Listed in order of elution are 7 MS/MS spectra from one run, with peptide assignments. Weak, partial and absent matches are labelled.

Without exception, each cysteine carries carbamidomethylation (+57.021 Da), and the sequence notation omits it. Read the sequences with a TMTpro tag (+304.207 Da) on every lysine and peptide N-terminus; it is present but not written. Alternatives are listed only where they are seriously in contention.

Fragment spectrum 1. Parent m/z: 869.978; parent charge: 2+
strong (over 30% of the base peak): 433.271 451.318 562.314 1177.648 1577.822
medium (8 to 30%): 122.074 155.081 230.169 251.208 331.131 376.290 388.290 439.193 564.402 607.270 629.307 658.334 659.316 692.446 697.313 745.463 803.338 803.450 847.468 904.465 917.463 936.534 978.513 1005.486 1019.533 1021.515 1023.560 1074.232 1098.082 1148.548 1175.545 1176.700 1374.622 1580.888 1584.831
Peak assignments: 451.32 y1, 564.40 y2, 936.53 y5, 1023.56 y6, 433.27 b1, 562.31 b2, 917.46 b6, 1175.55 b8
Interpretation: QEPGSNEEIK (very strong, 99%)
Share of listed intensity explained: 32%
Bond coverage: 7 of 9
Protein: Phospholipid hydroperoxide glutathione peroxidase GPX4 (GPX4, P36969)
Order not shown by the fragments: P3-G4

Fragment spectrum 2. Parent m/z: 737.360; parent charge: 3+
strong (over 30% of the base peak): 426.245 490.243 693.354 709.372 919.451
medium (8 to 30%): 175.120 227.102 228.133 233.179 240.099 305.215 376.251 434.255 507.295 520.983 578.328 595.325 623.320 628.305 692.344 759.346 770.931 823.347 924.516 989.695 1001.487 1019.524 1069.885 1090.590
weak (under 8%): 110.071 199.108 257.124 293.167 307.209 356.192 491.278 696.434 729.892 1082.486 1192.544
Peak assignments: 175.12 y1, 490.24 y4, 823.35 y7, 1192.54 y10, 376.25 b1, 507.30 b2, 578.33 b3, 693.35 b4, 919.45 b6, 426.25 y4-CH4SO, 628.31 y6-CH4SO, 759.35 y7-CH4SO, 356.19 int. VQQ, 305.22 intact tag
Interpretation: AMADPEVQQIMSDPAM(+15.99)R (very strong, 99%)
Share of listed intensity explained: 53%
Bond coverage: 9 of 16
Protein: Stress-induced-phosphoprotein 1 (STIP1, P31948)
Order not shown by the fragments: P5-E6, Q8-I10, M11-D13, P14-M16

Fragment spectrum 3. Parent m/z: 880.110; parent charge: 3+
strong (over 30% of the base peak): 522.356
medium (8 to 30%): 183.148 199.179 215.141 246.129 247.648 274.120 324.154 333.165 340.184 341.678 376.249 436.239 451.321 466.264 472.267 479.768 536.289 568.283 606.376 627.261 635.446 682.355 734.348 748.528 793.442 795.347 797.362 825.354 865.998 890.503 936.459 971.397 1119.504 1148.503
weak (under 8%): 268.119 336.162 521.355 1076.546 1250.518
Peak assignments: 451.32 y1, 522.36 y2, 635.45 y3, 748.53 y4, 376.25 b1, 536.29 b2, 825.35 b4, 1148.50 b7, 797.36 a4, 324.15 int. PPE, 340.18 int. PEL
Interpretation: ACECPPELCEQDPLIAK (very strong, 99%)
Share of listed intensity explained: 45%
Bond coverage: 8 of 16
Protein: 1-phosphatidylinositol 4,5-bisphosphate phosphodiesterase beta-2 (PLCB2, Q00722)
Order not shown by the fragments: E3-C4, P5-E7, L8-P13

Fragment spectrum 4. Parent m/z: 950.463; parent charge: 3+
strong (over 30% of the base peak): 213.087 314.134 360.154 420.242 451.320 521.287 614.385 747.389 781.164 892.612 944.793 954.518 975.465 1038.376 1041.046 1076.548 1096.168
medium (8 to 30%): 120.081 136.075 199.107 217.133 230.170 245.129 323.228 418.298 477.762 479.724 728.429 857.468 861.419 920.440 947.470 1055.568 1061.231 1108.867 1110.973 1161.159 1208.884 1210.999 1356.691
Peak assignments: 451.32 y1, 614.39 y2, 728.43 y3, 857.47 y4, 954.52 y5, 477.76 y5(2+), 1055.57 y6, 420.24 b1, 521.29 b2, 747.39 b4, 861.42 b5, 975.47 b6, 947.47 a6, 944.79 p-NH3(3+), 199.11 int. TP, 213.09 int. PD, 217.13 int. PF-CO, 245.13 int. PF, 314.13 int. PDT, 360.15 int. PFD, 120.08 imm. F, 136.08 imm. Y
Interpretation: DTPENNPDTPFDFTPENYK (very strong, 99%)
Share of listed intensity explained: 65%
Bond coverage: 11 of 18
Protein: NADH dehydrogenase [ubiquinone] flavoprotein 2, mitochondrial (NDUFV2, P19404)
Order not shown by the fragments: P3-E4, P7-F13

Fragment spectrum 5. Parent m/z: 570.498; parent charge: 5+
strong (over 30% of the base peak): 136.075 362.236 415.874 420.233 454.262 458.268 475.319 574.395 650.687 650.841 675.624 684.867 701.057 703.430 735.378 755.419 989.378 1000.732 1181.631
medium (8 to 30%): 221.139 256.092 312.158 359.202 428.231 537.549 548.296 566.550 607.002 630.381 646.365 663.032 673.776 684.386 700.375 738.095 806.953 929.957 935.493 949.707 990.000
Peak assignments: 359.20 y3, 458.27 y4, 735.38 y6, 935.49 y8, 362.24 b1, 475.32 b2, 703.43 b4, 136.08 imm. Y
Interpretation: GLVEPVDVVDNADGTQTVNYVPSR (strong, 90%)
Share of listed intensity explained: 24%
Bond coverage: 7 of 23
Protein: Filamin-A (FLNA, P21333)
Order not shown by the fragments: V3-E4, P5-Q16, T17-V18, N19-Y20, P22-R24

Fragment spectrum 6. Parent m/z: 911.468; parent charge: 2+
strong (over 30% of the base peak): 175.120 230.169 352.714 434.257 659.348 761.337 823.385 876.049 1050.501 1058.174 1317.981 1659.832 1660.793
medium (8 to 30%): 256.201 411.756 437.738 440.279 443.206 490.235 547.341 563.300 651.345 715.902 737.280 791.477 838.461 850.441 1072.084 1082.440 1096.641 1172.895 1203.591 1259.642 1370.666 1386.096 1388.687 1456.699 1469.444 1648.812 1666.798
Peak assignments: 175.12 y1, 659.35 y6, 1259.64 y11, 1388.69 y12, 434.26 b1, 563.30 b2, 1050.50 b6, 1370.67 y12-H2O
Interpretation: EEWTEAIQAVADR (very strong, 99%)
Share of listed intensity explained: 26%
Bond coverage: 5 of 12
Protein: RAC-gamma serine/threonine-protein kinase (AKT3, Q9Y243)
Order not shown by the fragments: W3-A6, Q8-D12

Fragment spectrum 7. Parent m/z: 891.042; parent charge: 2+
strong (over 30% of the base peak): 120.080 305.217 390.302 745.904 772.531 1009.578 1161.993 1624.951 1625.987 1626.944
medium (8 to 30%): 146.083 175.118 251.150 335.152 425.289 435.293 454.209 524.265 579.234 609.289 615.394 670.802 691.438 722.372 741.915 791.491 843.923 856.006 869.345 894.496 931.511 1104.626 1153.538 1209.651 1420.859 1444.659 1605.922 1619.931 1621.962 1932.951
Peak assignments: 175.12 y1, 1009.58 y8, 772.53 b4, 894.50 y7-H2O, 1104.63 y9-H2O, 390.30 a1
Interpretation: LQIIPTLCHLLR (weak, 60%); another sequence or form (weak, 40%)

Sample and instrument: The sample analysed here came from Homo sapiens. Conditions of this sample: run type: fraction series; material: spinal cord tissue; extract: high-pH reversed-phase peptide fraction; fraction: 54. The protease here was trypsin. Precursors were fragmented using HCD; instrument: Orbitrap Astral.